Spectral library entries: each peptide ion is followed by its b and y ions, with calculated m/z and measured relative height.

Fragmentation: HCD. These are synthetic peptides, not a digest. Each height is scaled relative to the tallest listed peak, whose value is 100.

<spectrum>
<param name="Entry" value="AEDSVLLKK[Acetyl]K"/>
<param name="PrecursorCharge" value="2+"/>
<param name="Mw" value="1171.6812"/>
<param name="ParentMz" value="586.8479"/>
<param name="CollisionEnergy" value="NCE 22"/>
<ions>
  <peak mz="147.113" int="41" ann="y1"/>
  <peak mz="201.087" int="29" ann="b2"/>
  <peak mz="316.114" int="16" ann="b3"/>
  <peak mz="317.218" int="49" ann="y2"/>
  <peak mz="403.146" int="14" ann="b4"/>
  <peak mz="429.295" int="63" ann="y7²⁺"/>
  <peak mz="445.313" int="48" ann="y3"/>
  <peak mz="486.808" int="100" ann="y8²⁺"/>
  <peak mz="502.214" int="31" ann="b5"/>
  <peak mz="551.329" int="10" ann="y9²⁺"/>
  <peak mz="558.397" int="42" ann="y4"/>
  <peak mz="615.298" int="12" ann="b6"/>
  <peak mz="671.481" int="89" ann="y5"/>
  <peak mz="728.383" int="13" ann="b7"/>
  <peak mz="770.550" int="18" ann="y6"/>
  <peak mz="972.609" int="50" ann="y8"/>
  <peak mz="1026.583" int="36" ann="b9"/>
</ions>
</spectrum>

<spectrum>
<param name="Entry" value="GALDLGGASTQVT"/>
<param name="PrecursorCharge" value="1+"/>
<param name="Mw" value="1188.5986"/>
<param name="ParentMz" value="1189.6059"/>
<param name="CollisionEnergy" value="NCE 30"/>
<ions>
  <peak mz="120.066" int="5" ann="y1"/>
  <peak mz="129.066" int="9" ann="b2"/>
  <peak mz="219.134" int="3" ann="y2"/>
  <peak mz="242.150" int="19" ann="b3"/>
  <peak mz="347.193" int="17" ann="y3"/>
  <peak mz="357.177" int="100" ann="b4"/>
  <peak mz="448.240" int="8" ann="y4"/>
  <peak mz="470.261" int="42" ann="b5"/>
  <peak mz="527.282" int="40" ann="b6"/>
  <peak mz="535.272" int="8" ann="y5"/>
  <peak mz="584.304" int="44" ann="b7"/>
  <peak mz="606.309" int="3" ann="y6"/>
  <peak mz="655.341" int="95" ann="b8"/>
  <peak mz="663.331" int="6" ann="y7"/>
  <peak mz="720.352" int="13" ann="y8"/>
  <peak mz="742.373" int="33" ann="b9"/>
  <peak mz="833.436" int="8" ann="y9"/>
  <peak mz="843.421" int="21" ann="b10"/>
  <peak mz="971.479" int="25" ann="b11"/>
  <peak mz="1061.547" int="2" ann="y11"/>
  <peak mz="1070.548" int="16" ann="b12"/>
</ions>
</spectrum>

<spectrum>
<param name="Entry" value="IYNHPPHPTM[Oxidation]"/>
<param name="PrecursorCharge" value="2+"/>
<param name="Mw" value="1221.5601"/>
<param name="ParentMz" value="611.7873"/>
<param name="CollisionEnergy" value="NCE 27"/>
<ions>
  <peak mz="166.053" int="28" ann="y1"/>
  <peak mz="267.101" int="8" ann="y2"/>
  <peak mz="277.155" int="12" ann="b2"/>
  <peak mz="364.154" int="66" ann="y3"/>
  <peak mz="391.198" int="10" ann="b3"/>
  <peak mz="416.692" int="7" ann="y7²⁺"/>
  <peak mz="430.214" int="4" ann="b7²⁺"/>
  <peak mz="473.714" int="19" ann="y8²⁺"/>
  <peak mz="478.741" int="6" ann="b8²⁺"/>
  <peak mz="528.257" int="35" ann="b4"/>
  <peak mz="529.264" int="28" ann="b9²⁺"/>
  <peak mz="555.245" int="19" ann="y9²⁺"/>
  <peak mz="598.265" int="6" ann="y5"/>
  <peak mz="695.318" int="100" ann="y6"/>
  <peak mz="832.377" int="11" ann="y7"/>
  <peak mz="859.421" int="65" ann="b7"/>
  <peak mz="946.420" int="21" ann="y8"/>
  <peak mz="1057.521" int="7" ann="b9"/>
  <peak mz="1109.483" int="4" ann="y9"/>
</ions>
</spectrum>

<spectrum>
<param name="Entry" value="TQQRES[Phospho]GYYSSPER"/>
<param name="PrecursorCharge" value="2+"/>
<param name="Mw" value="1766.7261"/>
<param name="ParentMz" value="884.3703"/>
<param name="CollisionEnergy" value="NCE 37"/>
<ions>
  <peak mz="175.119" int="100" ann="y1"/>
  <peak mz="230.114" int="36" ann="b2"/>
  <peak mz="401.214" int="44" ann="y3"/>
  <peak mz="488.246" int="24" ann="y4"/>
  <peak mz="514.273" int="28" ann="b4"/>
  <peak mz="575.278" int="27" ann="y5"/>
  <peak mz="643.316" int="17" ann="b5"/>
  <peak mz="738.342" int="38" ann="y6"/>
  <peak mz="901.405" int="16" ann="y7"/>
  <peak mz="958.427" int="65" ann="y8"/>
  <peak mz="1030.399" int="8" ann="b8"/>
</ions>
</spectrum>

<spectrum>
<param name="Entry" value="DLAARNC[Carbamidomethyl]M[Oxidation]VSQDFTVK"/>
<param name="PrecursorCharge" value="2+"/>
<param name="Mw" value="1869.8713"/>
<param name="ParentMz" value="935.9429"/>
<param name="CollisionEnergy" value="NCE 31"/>
<ions>
  <peak mz="147.113" int="100" ann="y1"/>
  <peak mz="229.118" int="45" ann="b2"/>
  <peak mz="246.181" int="85" ann="y2"/>
  <peak mz="300.155" int="20" ann="b3"/>
  <peak mz="347.229" int="65" ann="y3"/>
  <peak mz="474.705" int="15" ann="b8²⁺"/>
  <peak mz="494.297" int="80" ann="y4"/>
  <peak mz="527.294" int="15" ann="b5"/>
  <peak mz="567.755" int="10" ann="b10²⁺"/>
  <peak mz="609.324" int="25" ann="y5"/>
  <peak mz="631.784" int="15" ann="b11²⁺"/>
  <peak mz="641.337" int="15" ann="b6"/>
  <peak mz="689.298" int="30" ann="b12²⁺"/>
  <peak mz="737.383" int="10" ann="y6"/>
  <peak mz="801.367" int="15" ann="b7"/>
  <peak mz="813.356" int="10" ann="b14²⁺"/>
  <peak mz="821.887" int="10" ann="y14²⁺"/>
  <peak mz="824.415" int="30" ann="y7"/>
  <peak mz="878.429" int="25" ann="y15²⁺"/>
  <peak mz="923.483" int="10" ann="y8"/>
  <peak mz="948.403" int="25" ann="b8"/>
  <peak mz="1047.471" int="70" ann="b9"/>
  <peak mz="1134.503" int="35" ann="b10"/>
  <peak mz="1262.562" int="25" ann="b11"/>
  <peak mz="1377.589" int="55" ann="b12"/>
  <peak mz="1524.657" int="10" ann="b13"/>
  <peak mz="1625.705" int="10" ann="b14"/>
  <peak mz="1724.773" int="10" ann="b15"/>
</ions>
</spectrum>

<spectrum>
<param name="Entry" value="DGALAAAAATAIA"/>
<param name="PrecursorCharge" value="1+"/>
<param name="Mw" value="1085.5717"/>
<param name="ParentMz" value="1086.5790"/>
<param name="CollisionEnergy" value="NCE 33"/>
<ions>
  <peak mz="203.139" int="2" ann="y2"/>
  <peak mz="244.093" int="20" ann="b3"/>
  <peak mz="357.177" int="17" ann="b4"/>
  <peak mz="428.214" int="38" ann="b5"/>
  <peak mz="499.251" int="66" ann="b6"/>
  <peak mz="570.288" int="97" ann="b7"/>
  <peak mz="641.325" int="100" ann="b8"/>
  <peak mz="712.362" int="39" ann="b9"/>
  <peak mz="813.410" int="11" ann="b10"/>
  <peak mz="884.447" int="4" ann="b11"/>
  <peak mz="997.531" int="2" ann="b12"/>
</ions>
</spectrum>

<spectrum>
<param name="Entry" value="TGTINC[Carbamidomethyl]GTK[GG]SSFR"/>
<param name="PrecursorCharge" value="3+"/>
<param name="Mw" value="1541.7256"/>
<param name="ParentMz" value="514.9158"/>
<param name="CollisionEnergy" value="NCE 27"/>
<ions>
  <peak mz="159.076" int="45" ann="b2"/>
  <peak mz="175.119" int="9" ann="y1"/>
  <peak mz="260.124" int="19" ann="b3"/>
  <peak mz="322.187" int="7" ann="y2"/>
  <peak mz="369.698" int="23" ann="y5²⁺"/>
  <peak mz="409.219" int="26" ann="y3"/>
  <peak mz="420.222" int="11" ann="y6²⁺"/>
  <peak mz="448.733" int="10" ann="y7²⁺"/>
  <peak mz="487.251" int="5" ann="b5"/>
  <peak mz="496.251" int="94" ann="y4"/>
  <peak mz="528.748" int="49" ann="y8²⁺"/>
  <peak mz="567.764" int="2" ann="b10²⁺"/>
  <peak mz="585.770" int="100" ann="y9²⁺"/>
  <peak mz="642.312" int="57" ann="y10²⁺"/>
  <peak mz="647.282" int="3" ann="b6"/>
  <peak mz="684.814" int="5" ann="b12²⁺"/>
  <peak mz="692.836" int="55" ann="y11²⁺"/>
  <peak mz="721.346" int="41" ann="y12²⁺"/>
  <peak mz="738.389" int="31" ann="y5"/>
  <peak mz="839.437" int="17" ann="y6"/>
  <peak mz="896.458" int="39" ann="y7"/>
  <peak mz="1056.489" int="19" ann="y8"/>
  <peak mz="1170.532" int="21" ann="y9"/>
</ions>
</spectrum>

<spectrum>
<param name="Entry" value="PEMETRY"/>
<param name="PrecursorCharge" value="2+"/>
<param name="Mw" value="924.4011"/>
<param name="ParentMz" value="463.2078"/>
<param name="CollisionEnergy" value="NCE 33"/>
<ions>
  <peak mz="182.081" int="12" ann="y1"/>
  <peak mz="227.103" int="36" ann="b2"/>
  <peak mz="338.182" int="3" ann="y2"/>
  <peak mz="358.143" int="3" ann="b3"/>
  <peak mz="372.671" int="3" ann="b6²⁺"/>
  <peak mz="439.230" int="37" ann="y3"/>
  <peak mz="568.273" int="21" ann="y4"/>
  <peak mz="699.313" int="100" ann="y5"/>
  <peak mz="828.356" int="98" ann="y6"/>
</ions>
</spectrum>

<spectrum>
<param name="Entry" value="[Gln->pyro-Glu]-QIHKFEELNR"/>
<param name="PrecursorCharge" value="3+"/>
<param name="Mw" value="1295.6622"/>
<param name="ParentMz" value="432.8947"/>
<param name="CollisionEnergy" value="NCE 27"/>
<ions>
  <peak mz="175.119" int="20" ann="y1"/>
  <peak mz="201.627" int="10" ann="y3²⁺"/>
  <peak mz="289.162" int="52" ann="y2"/>
  <peak mz="319.176" int="12" ann="b5²⁺"/>
  <peak mz="362.182" int="50" ann="b3"/>
  <peak mz="383.698" int="32" ann="b6²⁺"/>
  <peak mz="402.246" int="96" ann="y3"/>
  <peak mz="404.203" int="8" ann="y6²⁺"/>
  <peak mz="448.219" int="35" ann="b7²⁺"/>
  <peak mz="468.251" int="100" ann="y7²⁺"/>
  <peak mz="490.277" int="25" ann="b4"/>
  <peak mz="504.761" int="15" ann="b8²⁺"/>
  <peak mz="531.289" int="100" ann="y4"/>
  <peak mz="536.780" int="64" ann="y8²⁺"/>
  <peak mz="637.346" int="10" ann="b5"/>
  <peak mz="660.331" int="35" ann="y5"/>
  <peak mz="766.388" int="9" ann="b6"/>
  <peak mz="807.400" int="28" ann="y6"/>
  <peak mz="895.431" int="11" ann="b7"/>
</ions>
</spectrum>

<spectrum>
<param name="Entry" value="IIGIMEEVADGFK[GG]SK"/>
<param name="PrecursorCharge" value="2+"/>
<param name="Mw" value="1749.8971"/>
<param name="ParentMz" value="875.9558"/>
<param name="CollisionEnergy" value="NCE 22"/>
<ions>
  <peak mz="227.175" int="8" ann="b2"/>
  <peak mz="234.145" int="19" ann="y2"/>
  <peak mz="284.197" int="24" ann="b3"/>
  <peak mz="397.281" int="25" ann="b4"/>
  <peak mz="476.283" int="14" ann="y3"/>
  <peak mz="528.321" int="11" ann="b5"/>
  <peak mz="657.364" int="15" ann="b6"/>
  <peak mz="677.819" int="16" ann="y11²⁺"/>
  <peak mz="680.373" int="28" ann="y5"/>
  <peak mz="762.872" int="48" ann="y13²⁺"/>
  <peak mz="786.407" int="15" ann="b7"/>
  <peak mz="795.400" int="32" ann="y6"/>
  <peak mz="819.414" int="30" ann="y14²⁺"/>
  <peak mz="866.437" int="100" ann="y7"/>
  <peak mz="885.475" int="18" ann="b8"/>
  <peak mz="956.512" int="12" ann="b9"/>
  <peak mz="965.505" int="21" ann="y8"/>
  <peak mz="1071.539" int="17" ann="b10"/>
  <peak mz="1094.548" int="32" ann="y9"/>
  <peak mz="1223.590" int="37" ann="y10"/>
  <peak mz="1354.631" int="56" ann="y11"/>
</ions>
</spectrum>